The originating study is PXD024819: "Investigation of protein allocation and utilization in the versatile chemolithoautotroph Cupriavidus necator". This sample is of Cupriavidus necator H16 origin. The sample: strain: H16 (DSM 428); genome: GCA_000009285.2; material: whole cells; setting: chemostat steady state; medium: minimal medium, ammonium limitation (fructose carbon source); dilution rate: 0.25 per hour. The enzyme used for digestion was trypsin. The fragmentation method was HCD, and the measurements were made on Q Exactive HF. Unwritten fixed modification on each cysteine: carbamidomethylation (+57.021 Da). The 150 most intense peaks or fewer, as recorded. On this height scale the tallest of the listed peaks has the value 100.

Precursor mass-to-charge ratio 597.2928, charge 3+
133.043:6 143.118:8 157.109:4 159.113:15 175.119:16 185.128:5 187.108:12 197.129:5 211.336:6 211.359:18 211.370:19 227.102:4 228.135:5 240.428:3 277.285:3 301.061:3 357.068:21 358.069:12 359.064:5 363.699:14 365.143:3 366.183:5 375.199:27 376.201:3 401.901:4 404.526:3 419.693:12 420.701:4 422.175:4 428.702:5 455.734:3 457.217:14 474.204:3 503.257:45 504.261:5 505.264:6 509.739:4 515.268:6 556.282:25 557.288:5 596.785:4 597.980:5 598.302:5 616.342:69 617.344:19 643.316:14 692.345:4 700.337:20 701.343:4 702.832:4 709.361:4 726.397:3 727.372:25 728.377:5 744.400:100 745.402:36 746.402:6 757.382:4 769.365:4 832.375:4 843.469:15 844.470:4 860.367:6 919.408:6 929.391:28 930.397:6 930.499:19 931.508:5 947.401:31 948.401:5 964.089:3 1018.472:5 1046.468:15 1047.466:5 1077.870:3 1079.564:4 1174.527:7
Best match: GRQDVSGCSVQLQAER [secure, 99%]
Modifications: only the fixed ones
Molecular formula: C70H120N26O27S
Monoisotopic mass: 1788.8537 Da
Precursor error: +1.6 ppm
Share of listed intensity explained: 76%
Bond coverage: 11 of 15
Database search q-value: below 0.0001
Protein match: OsmC family protein (H16_A0481, Q0KEE0)
Protein positions: 65-80
Organism: Cupriavidus necator
Precursor neutral mass: 1788.857 Da
Residues the ladder does not order: G1-D4, A14-E15
Assigned peaks: 133.04 [immonium C(cam)] | 157.11 [y1-H2O] | 159.11 [VS-CO internal] | 175.12 [y1] | 187.11 [VS internal] | 228.14 [VQ internal] | 363.70 [y6-H2O++] | 375.20 [y3] | 376.20 [y3 iso1] | 422.18 [b8-NH3++] | 457.22 [b4] | 474.20 [b9++] | 503.26 [y4] | 504.26 [y4 iso1] | 556.28 [b5] | 557.29 [b5 iso1] | 616.34 [y5] | 617.34 [y5 iso1] | 643.32 [b6] | 700.34 [b7] | 701.34 [b7 iso1] | 727.37 [y6-NH3] | 728.38 [y6-NH3 iso1] | 744.40 [y6] | 745.40 [y6 iso1] | 746.40 [y6 iso2] | 832.38 [a8] | 843.47 [y7] | 844.47 [y7 iso1] | 860.37 [b8] | 919.41 [a9] | 929.39 [b9-H2O] | 930.40 [b9-H2O iso1] | 930.50 [y8] | 931.51 [y8 iso1] | 947.40 [b9] | 948.40 [b9 iso1] | 1018.47 [a10] | 1046.47 [b10] | 1047.47 [b10 iso1] | 1174.53 [b11]